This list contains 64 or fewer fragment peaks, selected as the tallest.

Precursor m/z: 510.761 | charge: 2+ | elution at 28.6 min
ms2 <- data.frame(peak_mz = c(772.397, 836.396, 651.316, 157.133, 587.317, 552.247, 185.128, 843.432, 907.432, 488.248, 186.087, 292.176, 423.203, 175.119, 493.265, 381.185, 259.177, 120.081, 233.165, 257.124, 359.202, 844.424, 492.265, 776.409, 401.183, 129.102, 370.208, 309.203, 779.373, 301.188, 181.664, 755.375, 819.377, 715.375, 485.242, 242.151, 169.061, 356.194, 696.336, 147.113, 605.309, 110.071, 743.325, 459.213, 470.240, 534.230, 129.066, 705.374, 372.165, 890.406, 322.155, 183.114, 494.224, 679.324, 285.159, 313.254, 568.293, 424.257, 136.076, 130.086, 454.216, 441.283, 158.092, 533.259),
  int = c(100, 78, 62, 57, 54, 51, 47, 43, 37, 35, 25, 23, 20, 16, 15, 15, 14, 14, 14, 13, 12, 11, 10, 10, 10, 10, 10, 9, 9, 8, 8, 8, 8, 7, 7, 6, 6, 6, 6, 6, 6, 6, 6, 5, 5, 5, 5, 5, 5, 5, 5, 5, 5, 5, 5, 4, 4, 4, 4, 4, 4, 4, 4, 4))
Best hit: LAGQVETM(ox)R
Certainty: high, 99%
Mods: oxidation on M8 | Molecular formula: C41H73N13O15S | Monoisotopic mass: 1019.5070 Da | Intensity explained: 72% | Bond coverage: 8 of 8 | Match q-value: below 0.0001 | Source protein: Chromosome partition protein Smc (smc, P9WGF3) | Protein positions: 395-403 | Neutral mass: 1019.507 Da | Order not shown by the fragments: none
Assigned peaks:
- int. AG, 129.066
- a2+, 157.133
- y1-NH3+, 158.092
- y1+, 175.119
- b2+, 185.128
- int. GQ, 186.087
- b3+, 242.151
- int. AGQ, 257.124
- int. GQV, 285.159
- y2+, 322.155
- int. AGQV, 356.194
- y3-CH4SO+, 359.202
- b4+, 370.208
- y6-H2O++, 381.185
- y3+, 423.203
- y8++, 454.216
- y4-CH4SO+, 488.248
- y4-H2O+, 534.230
- y4+, 552.247
- y5-CH4SO+, 587.317
- y5+, 651.316
- y6-CH4SO+, 715.375
- y7-CH4SO+, 772.397
- y6+, 779.373
- y7+, 836.396
- y8-CH4SO+, 843.432
- y8-NH3+, 890.406
- y8+, 907.432

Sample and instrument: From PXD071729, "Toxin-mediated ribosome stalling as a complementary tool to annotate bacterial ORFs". The sample was prepared from Mycobacterium tuberculosis H37Rv. Enzymatic digestion was performed using trypsin. The peptides were measured on Orbitrap Eclipse.